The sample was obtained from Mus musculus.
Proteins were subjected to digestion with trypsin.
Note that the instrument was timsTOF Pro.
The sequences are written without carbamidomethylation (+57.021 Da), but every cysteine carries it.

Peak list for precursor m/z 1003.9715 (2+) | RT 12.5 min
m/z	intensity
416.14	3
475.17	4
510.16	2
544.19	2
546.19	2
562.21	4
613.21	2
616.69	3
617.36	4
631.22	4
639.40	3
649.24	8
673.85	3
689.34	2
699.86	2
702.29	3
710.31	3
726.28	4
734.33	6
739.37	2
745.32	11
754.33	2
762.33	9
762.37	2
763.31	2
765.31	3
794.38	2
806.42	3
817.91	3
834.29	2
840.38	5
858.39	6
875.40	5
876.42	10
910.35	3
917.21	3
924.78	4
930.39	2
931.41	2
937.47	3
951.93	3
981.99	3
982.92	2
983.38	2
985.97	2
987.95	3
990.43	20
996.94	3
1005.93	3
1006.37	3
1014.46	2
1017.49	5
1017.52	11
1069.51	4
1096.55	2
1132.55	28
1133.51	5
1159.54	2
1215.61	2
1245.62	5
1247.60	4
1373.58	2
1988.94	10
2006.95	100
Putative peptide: EEVTGM(+15.99)VLQELTEEDLR
Certainty: 60%
Precursor neutral mass: 2005.928 Da
Ions assigned:
2006.95 → precursor
1132.55 → y9
762.33 → b7
1245.62 → b11
762.37 → y6